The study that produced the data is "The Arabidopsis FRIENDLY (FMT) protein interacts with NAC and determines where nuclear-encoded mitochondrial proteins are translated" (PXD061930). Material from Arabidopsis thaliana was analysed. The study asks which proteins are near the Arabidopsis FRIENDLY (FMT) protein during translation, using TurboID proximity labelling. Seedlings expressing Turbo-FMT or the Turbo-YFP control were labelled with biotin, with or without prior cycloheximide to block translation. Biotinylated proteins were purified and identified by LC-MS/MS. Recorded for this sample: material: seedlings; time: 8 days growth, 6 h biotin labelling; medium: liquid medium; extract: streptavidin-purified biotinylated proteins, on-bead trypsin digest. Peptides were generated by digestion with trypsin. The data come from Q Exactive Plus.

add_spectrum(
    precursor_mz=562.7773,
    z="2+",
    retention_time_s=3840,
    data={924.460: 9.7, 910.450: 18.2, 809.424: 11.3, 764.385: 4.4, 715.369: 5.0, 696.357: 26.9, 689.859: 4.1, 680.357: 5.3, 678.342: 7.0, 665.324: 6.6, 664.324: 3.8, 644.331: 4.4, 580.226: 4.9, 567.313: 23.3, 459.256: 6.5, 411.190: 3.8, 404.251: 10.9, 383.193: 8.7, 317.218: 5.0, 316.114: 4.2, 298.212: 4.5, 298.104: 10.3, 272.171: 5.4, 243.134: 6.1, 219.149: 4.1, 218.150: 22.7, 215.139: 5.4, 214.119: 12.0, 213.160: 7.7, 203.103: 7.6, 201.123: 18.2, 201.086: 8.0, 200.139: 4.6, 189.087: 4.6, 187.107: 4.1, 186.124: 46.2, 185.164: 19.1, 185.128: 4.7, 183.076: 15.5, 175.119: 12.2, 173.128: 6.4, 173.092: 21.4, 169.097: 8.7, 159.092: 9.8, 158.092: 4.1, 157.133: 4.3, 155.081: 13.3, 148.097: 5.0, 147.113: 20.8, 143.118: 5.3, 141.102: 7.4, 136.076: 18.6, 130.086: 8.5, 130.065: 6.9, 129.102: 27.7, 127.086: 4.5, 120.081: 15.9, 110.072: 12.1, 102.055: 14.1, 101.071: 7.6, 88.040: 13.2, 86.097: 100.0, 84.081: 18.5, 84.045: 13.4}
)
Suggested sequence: EADLEYSVAK (0.99)
Modifications: none; Chemical formula: C49H77N11O19; Explained intensity: 59%; Bonds covered: 8 of 9; Stretches of unproven order: E1-A2
Marked peaks:
  84.05 immonium E-18
  84.08 immonium K-17
  86.10 immonium L/I
  88.04 immonium D
  102.06 a1
  129.10 y1-18
  130.09 y1-17
  136.08 immonium Y
  147.11 y1
  169.10 internal SV-18
  173.09 a2
  183.08 b2-18
  187.11 internal SV
  200.14 y2-18
  201.09 b2
  201.12 y2-17
  215.14 internal LE-28
  218.15 y2
  243.13 internal LE
  298.10 b3-18
  316.11 b3
  317.22 y3
  404.25 y4
  411.19 b4-18
  567.31 y5
  678.34 y6-18
  696.36 y6
  924.46 y8